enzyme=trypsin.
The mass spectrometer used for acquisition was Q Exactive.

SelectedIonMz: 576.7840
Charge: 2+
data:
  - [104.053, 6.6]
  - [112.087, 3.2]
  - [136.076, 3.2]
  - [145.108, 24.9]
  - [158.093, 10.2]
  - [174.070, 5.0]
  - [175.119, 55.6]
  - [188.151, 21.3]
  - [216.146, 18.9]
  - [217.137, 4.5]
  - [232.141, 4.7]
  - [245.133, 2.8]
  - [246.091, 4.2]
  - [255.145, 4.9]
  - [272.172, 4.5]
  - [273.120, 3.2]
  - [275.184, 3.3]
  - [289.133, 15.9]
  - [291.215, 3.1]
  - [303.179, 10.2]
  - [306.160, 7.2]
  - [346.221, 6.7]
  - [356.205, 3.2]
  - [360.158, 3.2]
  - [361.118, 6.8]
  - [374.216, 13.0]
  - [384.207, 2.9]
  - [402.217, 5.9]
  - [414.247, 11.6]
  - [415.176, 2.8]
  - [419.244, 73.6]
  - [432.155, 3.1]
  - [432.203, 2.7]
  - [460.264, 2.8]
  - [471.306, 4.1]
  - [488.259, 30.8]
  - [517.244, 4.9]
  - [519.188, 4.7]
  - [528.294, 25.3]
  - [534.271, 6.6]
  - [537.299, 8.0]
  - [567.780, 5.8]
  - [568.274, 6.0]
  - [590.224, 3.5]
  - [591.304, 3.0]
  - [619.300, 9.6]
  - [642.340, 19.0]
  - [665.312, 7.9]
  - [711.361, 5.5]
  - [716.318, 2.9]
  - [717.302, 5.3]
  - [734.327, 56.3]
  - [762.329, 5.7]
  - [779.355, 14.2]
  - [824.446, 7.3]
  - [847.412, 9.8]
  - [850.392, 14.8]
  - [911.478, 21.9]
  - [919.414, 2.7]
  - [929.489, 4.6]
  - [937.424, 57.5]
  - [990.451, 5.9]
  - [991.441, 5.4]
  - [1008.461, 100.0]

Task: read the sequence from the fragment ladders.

Precursor (2+) at m/z 576.7840: neutral mass 1151.553 Da.

y series, reading in from the C-terminus, initial value water plus a proton (19.018):
y1 175.119: +156.101 = R
y2 306.160: +131.041 = M
y3 419.244: +113.084 = L/I
y4 534.271: +115.027 = D
y5 665.312: +131.041 = M
y6 779.355: +114.043 = N
y7 850.392: +71.037 = A
y8 937.424: +87.032 = S
Delta mass, final y ion to intact peptide (MH+): 215.14 = A with the terminal +144.10

b-ion series, N-terminus onward, starting at 1.007 (a proton):
b1 216.146: +215.139 = A with the terminal +144.10
b2 303.179: +87.033 = S
b3 374.216: +71.037 = A
b4 488.259: +114.043 = N
b5 619.300: +131.041 = M
b6 734.327: +115.027 = D
b7 847.412: +113.085 = L/I
Last b ion to MH+ minus water: 287.14 = a gap consistent with M + R, or T + W

The match is the peptide [iTRAQ4plex]-ASANMDLMR. Its calculated mass is 1151.555 Da. The steps do not tell L from I, so the letters chosen there are not shown by the ladders.

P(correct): 0.99
Annotated peaks: y1 175.119, y2 306.160, y3 419.244, y4 534.271, y5 665.312, y6 779.355, y7 850.392, y8 937.424, b1 216.146, b2 303.179, b3 374.216, b4 488.259, b5 619.300, b6 734.327, b7 847.412, y1-NH3 158.093, y2-NH3 289.133, y3-NH3 402.217, y4-NH3 517.244, y6-NH3 762.329, y8-H2O 919.414, b3-H2O 356.205, b6-H2O 716.318, b6-NH3 717.302, a1 188.151, a2 275.184, a3 346.221, a4 460.264, a5 591.304, parent-H2O^2+ 567.780, parent-NH3^2+ 568.274, LM-CO internal 217.137, LM internal 245.133, NM internal 246.091, SAN internal 273.120, MDL internal 360.158, NMD internal 361.118, ANMD internal 432.155, imm(M) 104.053, imm(R-NH3) 112.087, cleaved tag 145.108